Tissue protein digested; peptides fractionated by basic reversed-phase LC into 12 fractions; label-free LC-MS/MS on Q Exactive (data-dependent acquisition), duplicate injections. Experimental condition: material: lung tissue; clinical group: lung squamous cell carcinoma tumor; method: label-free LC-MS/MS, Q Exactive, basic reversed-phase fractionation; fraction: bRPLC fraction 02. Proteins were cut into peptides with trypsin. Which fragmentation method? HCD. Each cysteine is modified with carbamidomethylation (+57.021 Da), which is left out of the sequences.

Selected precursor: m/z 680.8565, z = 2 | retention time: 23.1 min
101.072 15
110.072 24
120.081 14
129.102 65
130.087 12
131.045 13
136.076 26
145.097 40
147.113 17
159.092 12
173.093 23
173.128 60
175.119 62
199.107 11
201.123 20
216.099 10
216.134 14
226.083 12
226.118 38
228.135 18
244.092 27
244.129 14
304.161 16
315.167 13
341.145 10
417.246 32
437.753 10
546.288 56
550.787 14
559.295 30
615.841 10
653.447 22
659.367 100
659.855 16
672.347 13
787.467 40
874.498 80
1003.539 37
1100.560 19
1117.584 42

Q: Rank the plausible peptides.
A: [Carbamyl]-SLNESKIEIER (99%)

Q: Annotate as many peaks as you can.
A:
175.119: y1+
304.161: y2+
417.246: y3+
546.288: y4+
659.367: y5+
787.467: y6+
874.498: y7+
437.753: y7++
1003.539: y8+
1117.584: y9+
559.295: y9++
615.841: y10++
131.045: b1+
244.129: b2+
1100.560: y9-NH3+
550.787: y9-NH3++
226.118: b2-H2O+
341.145: b3-NH3+
216.134: a2+
672.347: precursor-NH3++
216.099: internal NE-CO
226.083: internal NE-H2O
228.135: internal LN
244.092: internal NE

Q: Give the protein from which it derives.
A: Desmoplakin (DSP, P15924), residues 1695 to 1705.

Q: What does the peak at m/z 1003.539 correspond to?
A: m/z 1003.539 is identified as y8+, representing the last 8 residues (ESKIEIER), charge 1+.